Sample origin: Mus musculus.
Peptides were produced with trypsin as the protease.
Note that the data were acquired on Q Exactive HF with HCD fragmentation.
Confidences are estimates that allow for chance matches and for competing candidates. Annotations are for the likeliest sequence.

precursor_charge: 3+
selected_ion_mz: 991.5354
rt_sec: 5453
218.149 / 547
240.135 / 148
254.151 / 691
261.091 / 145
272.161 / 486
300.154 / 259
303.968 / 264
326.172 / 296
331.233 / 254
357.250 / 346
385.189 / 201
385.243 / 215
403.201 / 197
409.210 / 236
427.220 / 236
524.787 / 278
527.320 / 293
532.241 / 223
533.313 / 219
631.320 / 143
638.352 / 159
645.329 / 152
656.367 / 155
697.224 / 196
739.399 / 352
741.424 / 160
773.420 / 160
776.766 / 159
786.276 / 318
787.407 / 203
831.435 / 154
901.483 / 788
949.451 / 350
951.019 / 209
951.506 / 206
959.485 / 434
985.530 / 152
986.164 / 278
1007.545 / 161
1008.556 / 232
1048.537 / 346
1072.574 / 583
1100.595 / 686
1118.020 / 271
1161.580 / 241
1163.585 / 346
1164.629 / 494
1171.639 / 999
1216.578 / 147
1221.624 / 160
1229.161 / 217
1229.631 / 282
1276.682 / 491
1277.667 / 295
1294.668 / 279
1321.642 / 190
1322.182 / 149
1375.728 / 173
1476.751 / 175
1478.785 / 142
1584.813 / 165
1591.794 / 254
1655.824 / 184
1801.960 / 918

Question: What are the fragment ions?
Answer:
* 218.149 = y2
* 254.151 = b3-H2O
* 261.091 = int ME
* 272.161 = b3
* 300.154 = int GEL
* 326.172 = int PLD
* 331.233 = y3
* 357.250 = a4
* 385.243 = b4
* 403.201 = int SAIM
* 427.220 = int PLDT
* 524.787 = y9^2
* 533.313 = y5
* 631.320 = y6-NH3
* 645.329 = b6
* 773.420 = b7
* 787.407 = y7-NH3
* 901.483 = y16^2
* 951.019 = y17^2
* 959.485 = b9
* 985.530 = p-H2O^3
* 1007.545 = y18^2
* 1072.574 = b10
* 1100.595 = y20^2
* 1163.585 = y10
* 1164.629 = y21^2
* 1171.639 = b11
* 1229.161 = y22^2
* 1276.682 = y11
* 1294.668 = y23^2
* 1375.728 = y12
* 1478.785 = b14-H2O
* 1591.794 = y14
* 1801.960 = y16

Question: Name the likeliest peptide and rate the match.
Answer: {"LSAIMEKGELVPLDTVLDMLRDAMLAK": "confident"}

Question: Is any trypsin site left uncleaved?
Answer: 2, located after K7 and R21.

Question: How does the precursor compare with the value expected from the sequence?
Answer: Theoretical m/z = 991.5338, thus error = +1.6 ppm.

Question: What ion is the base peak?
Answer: You are looking at b11 at m/z 1171.639, which corresponds to the first 11 residues (LSAIMEKGELV), charge 1+.

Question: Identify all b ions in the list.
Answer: b3, b4, b6, b7, b9, b10 and b11.